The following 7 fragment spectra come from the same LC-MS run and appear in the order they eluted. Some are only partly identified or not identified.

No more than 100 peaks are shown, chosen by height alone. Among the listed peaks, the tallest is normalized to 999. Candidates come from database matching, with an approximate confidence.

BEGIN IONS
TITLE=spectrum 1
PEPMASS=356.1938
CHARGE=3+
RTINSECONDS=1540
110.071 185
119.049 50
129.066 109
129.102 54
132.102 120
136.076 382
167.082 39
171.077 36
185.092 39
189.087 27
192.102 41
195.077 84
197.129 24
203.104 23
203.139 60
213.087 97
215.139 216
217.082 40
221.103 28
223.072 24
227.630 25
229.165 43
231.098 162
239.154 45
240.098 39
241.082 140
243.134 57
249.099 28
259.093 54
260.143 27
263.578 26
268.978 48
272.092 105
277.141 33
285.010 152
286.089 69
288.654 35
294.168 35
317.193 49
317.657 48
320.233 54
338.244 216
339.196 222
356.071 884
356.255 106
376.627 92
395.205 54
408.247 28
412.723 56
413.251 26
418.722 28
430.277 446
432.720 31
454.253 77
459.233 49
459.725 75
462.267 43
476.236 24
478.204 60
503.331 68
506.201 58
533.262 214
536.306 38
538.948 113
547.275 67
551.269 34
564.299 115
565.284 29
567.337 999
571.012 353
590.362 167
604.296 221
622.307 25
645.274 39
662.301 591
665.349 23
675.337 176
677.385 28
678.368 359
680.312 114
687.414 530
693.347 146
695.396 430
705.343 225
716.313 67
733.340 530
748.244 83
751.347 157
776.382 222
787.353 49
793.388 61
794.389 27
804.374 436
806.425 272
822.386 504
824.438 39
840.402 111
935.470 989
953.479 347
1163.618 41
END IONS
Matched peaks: y1 at 132.102, y2 at 203.139, y4 at 430.277, y5 at 567.337, y6 at 695.396, y7 at 824.438, y7(2+) at 412.723, y8 at 953.479, b2 at 243.134, b6 at 793.388, b7(2+) at 432.720, b8 at 935.470, y4-17 at 413.251, y6-17 at 678.368, y7-18 at 806.425, b8-18(2+) at 459.233, b8-17(2+) at 459.725, a2 at 215.139, internal EQHR at 551.269, imm(H) at 110.071, b6+i at 794.389
Candidates, best first:
- LEEQHRAAL (99%)

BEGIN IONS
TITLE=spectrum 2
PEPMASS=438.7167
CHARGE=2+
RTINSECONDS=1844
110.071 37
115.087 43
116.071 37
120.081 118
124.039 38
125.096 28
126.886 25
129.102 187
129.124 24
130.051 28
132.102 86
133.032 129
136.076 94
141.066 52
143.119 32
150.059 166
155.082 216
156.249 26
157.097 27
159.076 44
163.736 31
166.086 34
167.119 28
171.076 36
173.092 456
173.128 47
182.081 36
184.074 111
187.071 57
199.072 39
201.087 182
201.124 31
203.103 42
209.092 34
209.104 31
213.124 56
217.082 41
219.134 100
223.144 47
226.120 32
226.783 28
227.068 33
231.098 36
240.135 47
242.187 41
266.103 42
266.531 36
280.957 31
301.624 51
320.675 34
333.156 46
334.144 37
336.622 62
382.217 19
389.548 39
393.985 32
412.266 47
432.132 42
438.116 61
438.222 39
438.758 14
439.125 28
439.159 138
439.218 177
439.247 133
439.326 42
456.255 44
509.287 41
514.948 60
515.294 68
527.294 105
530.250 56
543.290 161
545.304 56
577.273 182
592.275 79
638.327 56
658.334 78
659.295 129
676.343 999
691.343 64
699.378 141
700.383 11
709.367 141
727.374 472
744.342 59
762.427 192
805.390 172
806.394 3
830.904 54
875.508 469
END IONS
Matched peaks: y1 at 150.059, y3 at 334.144, y5 at 577.273, y6 at 676.343, y7 at 805.390, b2 at 201.087, b4 at 456.255, b5 at 543.290, b6(2+) at 320.675, b7 at 727.374, y6-18 at 658.334, b7-18 at 709.367, a2 at 173.092, a5 at 515.294, a7 at 699.378, a7+i at 700.383, y7+i at 806.394
Candidates, best first:
- AEVRSPSM (99%)

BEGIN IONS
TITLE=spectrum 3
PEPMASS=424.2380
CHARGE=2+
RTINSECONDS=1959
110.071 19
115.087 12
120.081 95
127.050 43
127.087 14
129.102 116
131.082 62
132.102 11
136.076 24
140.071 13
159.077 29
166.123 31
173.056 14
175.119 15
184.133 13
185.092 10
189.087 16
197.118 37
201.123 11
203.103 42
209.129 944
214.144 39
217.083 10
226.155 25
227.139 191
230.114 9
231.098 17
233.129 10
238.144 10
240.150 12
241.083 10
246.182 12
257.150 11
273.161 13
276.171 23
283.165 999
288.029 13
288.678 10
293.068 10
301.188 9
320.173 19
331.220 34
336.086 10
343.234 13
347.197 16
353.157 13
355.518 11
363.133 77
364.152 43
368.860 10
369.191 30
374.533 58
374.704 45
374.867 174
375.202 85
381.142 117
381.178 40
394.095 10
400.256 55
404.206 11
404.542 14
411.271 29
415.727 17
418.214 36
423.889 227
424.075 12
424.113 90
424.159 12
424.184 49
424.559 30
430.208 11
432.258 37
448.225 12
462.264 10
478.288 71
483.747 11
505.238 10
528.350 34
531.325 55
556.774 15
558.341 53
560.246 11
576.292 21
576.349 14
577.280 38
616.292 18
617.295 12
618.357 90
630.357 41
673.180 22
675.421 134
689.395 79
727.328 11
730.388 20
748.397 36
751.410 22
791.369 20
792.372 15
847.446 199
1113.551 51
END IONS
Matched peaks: y2 at 246.182, y3 at 343.234, y4 at 400.256, y5 at 528.350, y6 at 675.421, b2 at 173.056, b4 at 448.225, b5 at 505.238, b7 at 730.388, b4-18 at 430.208, parent-17(2+) at 415.727, imm(F) at 120.081
Candidates, best first:
- GDFKGPKV (90%)

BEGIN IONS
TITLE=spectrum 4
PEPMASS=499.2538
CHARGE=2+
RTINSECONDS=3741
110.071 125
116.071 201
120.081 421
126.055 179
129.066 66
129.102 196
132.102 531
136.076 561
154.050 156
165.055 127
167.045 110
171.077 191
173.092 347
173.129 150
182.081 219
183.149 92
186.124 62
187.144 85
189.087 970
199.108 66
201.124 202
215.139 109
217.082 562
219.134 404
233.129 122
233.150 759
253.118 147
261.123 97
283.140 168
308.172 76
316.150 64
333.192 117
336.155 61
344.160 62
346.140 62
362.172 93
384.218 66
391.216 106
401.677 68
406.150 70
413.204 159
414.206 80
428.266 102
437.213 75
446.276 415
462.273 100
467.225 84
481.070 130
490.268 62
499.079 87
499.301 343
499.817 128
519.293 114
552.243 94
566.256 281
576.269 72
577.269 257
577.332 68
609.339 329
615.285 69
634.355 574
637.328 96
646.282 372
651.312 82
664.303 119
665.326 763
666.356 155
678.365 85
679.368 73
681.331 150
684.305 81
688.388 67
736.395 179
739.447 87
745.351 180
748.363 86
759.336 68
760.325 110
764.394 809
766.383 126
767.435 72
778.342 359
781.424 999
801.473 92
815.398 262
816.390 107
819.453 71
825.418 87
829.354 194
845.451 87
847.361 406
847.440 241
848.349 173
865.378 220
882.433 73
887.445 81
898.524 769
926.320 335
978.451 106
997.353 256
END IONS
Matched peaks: y1 at 116.071, y2 at 173.092, y3 at 336.155, y5 at 577.332, y6 at 634.355, y7 at 781.424, y7(2+) at 391.216, b2 at 217.082, b7 at 825.418, b8 at 882.433, y7-17 at 764.394, b3-18 at 346.140, a2 at 189.087, internal FGK at 333.192, internal FGKI at 446.276, internal GKIY at 462.273, imm(F) at 120.081, imm(Y) at 136.076
Candidates, best first:
- SEFGKIYGP (99%)

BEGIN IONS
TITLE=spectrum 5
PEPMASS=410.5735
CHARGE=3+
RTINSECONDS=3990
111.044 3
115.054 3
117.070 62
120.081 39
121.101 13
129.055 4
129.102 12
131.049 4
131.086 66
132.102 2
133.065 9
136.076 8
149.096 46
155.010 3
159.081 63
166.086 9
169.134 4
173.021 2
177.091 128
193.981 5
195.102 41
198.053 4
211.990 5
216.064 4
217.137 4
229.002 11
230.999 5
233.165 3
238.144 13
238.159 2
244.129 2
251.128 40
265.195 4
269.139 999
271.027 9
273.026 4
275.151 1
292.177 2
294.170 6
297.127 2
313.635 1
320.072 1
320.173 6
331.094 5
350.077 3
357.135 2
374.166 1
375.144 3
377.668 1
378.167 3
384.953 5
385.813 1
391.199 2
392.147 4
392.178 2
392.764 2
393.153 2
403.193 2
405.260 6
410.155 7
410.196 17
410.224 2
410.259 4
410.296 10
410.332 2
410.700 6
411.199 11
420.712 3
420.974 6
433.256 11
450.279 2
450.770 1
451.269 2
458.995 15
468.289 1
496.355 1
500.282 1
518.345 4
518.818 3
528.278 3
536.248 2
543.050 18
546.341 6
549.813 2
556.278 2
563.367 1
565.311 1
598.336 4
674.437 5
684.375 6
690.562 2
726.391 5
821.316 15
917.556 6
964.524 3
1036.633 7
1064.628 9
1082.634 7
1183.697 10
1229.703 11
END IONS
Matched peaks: y1 at 166.086, y4 at 556.278, y5 at 684.375, b2 at 320.173, b3 at 433.256, b4 at 546.341, b5 at 674.437, b7 at 917.556, b8 at 1064.628, b6-18(2+) at 392.764, b7-18(2+) at 450.279, b7-17(2+) at 450.770, a2 at 292.177, a3 at 405.260, a4 at 518.345, a8 at 1036.633, parent at 1229.703, imm(F) at 120.081, imm(Y) at 136.076
Candidates, best first:
- RYIIKKDFF (60%)

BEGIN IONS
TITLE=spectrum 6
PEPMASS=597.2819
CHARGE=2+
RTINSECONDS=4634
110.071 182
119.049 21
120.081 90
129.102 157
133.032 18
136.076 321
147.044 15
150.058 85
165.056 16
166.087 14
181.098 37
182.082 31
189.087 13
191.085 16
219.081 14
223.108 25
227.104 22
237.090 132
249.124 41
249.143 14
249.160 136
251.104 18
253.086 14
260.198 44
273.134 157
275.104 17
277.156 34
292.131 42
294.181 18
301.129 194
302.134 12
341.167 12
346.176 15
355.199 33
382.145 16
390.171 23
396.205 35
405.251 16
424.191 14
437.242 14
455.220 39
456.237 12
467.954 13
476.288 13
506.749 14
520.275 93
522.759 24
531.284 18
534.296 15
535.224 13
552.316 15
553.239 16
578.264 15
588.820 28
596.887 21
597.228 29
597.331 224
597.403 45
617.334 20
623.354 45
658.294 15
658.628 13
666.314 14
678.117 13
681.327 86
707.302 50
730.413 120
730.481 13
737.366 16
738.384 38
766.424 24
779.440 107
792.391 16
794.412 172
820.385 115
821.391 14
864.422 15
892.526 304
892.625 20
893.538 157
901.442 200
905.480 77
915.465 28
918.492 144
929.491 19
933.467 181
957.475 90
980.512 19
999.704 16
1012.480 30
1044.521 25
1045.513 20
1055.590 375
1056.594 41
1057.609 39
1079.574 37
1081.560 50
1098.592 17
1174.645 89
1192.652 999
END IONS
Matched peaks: y1 at 150.058, y2 at 237.090, b3 at 405.251, b4 at 534.296, b5 at 681.327, b5(2+) at 341.167, b6 at 794.412, b7 at 957.475, b8(2+) at 522.759, y2-18 at 219.081, y3-18 at 382.145, b5-64 at 617.334, b8-64 at 980.512, imm(Y) at 136.076
Candidates, best first:
- KYLEM(ox)IYSM (99%)
Looks chimeric with: IYSTPLPEKF (2+, m/z 597.82): y1 at 166.087, b2 at 277.156, y2 at 294.181, y4 at 520.275, y6 at 730.413, y8 at 918.492, y9 at 1081.560

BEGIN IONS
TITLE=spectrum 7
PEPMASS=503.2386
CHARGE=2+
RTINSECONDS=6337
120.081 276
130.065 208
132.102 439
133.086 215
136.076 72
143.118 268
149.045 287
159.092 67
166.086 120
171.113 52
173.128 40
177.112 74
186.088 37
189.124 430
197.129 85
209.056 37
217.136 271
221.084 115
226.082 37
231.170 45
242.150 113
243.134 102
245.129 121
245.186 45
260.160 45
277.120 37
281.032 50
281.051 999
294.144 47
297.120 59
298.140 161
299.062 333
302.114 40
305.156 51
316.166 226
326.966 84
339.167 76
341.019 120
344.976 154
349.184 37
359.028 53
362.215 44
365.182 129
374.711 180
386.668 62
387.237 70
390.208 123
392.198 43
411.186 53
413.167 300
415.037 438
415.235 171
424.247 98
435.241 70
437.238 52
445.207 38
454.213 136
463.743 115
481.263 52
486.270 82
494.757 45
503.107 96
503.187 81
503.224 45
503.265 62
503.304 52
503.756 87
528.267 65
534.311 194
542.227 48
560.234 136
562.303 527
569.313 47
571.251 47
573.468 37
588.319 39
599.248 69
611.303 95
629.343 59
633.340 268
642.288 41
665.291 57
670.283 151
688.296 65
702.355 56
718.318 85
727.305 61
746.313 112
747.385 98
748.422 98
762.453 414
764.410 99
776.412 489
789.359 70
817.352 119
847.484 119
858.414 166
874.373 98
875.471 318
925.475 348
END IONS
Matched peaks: y1 at 132.102, y2 at 189.124, y3 at 260.160, b2 at 245.129, b3 at 316.166, b4 at 445.207, b5 at 560.234, b6 at 746.313, b7 at 817.352, b8 at 874.373, y2-18 at 171.113, y3-18 at 242.150, b5-18 at 542.227, a2 at 217.136, a6 at 718.318, a7 at 789.359, imm(F) at 120.081, imm(W) at 159.092
Candidates, best first:
- FPAEDWAGL (99%)

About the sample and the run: Sample: Homo sapiens. Sample conditions: material: primary tumor tissue (large intestine); clinical group: colorectal adenocarcinoma; extract: HLA class I peptides (W6/32 immunoprecipitation). The spectra come from peptides that were not subjected to protease digestion. Instrument used: Orbitrap Ascend.